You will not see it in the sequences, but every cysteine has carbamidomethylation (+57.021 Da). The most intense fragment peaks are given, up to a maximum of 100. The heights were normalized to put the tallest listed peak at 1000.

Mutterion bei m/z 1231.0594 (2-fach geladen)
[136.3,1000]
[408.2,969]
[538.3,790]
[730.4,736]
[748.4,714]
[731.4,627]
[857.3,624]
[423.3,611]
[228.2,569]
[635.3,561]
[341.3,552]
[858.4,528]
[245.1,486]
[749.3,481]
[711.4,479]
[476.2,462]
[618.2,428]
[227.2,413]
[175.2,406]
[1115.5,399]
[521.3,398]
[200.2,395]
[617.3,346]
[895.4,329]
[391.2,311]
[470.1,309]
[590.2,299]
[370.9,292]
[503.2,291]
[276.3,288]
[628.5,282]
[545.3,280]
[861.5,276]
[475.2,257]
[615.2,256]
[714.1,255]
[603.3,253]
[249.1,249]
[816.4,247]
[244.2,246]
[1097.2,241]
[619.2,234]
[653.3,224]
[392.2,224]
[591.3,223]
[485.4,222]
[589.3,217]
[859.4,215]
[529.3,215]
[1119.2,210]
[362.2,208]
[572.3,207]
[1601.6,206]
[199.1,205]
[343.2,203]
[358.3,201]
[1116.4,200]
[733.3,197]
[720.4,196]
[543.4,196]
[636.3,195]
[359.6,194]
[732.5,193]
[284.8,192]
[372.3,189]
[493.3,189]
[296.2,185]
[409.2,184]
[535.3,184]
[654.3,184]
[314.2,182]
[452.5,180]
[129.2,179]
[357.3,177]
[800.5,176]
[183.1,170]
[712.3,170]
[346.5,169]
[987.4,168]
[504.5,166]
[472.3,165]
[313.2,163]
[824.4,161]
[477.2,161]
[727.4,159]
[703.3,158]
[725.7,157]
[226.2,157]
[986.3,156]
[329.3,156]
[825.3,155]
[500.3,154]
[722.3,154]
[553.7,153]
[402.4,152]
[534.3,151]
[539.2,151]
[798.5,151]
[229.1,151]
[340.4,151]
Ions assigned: 175.2 y1 +R | 423.3 y3 +FT | 538.3 y4 +D | 653.3 y5 +D | 800.5 y6 +F | 857.3 y7 +G | 1115.5 y9 +EE | 245.1 b2 +ED | 408.2 b3 +Y | 521.3 b4 +L | 635.3 b5 +N | 748.4 b6 +L | 861.5 b7 +I | 227.2 b2-H2O | 503.2 b4-H2O | 617.3 b5-H2O | 618.2 b5-NH3 | 730.4 b6-H2O | 493.3 a4 | 720.4 a6 | 136.3 immonium Y | 409.2 b3 iso1 | 539.2 y4 iso1 | 1116.4 y9 iso1
Suggested sequence: EDYLNLIEQLDEEGFDDFTR 99%
Modifications: none
Calculated mass: 2460.0969 Da
Precursor error: +3.0 ppm
Explained intensity: 38%
Cleavages seen: 13 of 19
Neutral mass: 2460.104 Da
Residues the ladder does not order: E1-D2, E8-D11, F18-T19

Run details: Sample from Salmonella phage SPN3US. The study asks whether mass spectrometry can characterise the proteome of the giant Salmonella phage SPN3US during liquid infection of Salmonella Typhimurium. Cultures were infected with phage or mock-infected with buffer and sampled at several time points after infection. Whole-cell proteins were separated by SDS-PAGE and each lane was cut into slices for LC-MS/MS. Conditions of this sample: material: cells; medium: M9CA medium with glucose. Digestion: trypsin. MS used: Orbitrap Fusion Lumos. The fragment scans are low resolution (about ±0.5 m/z).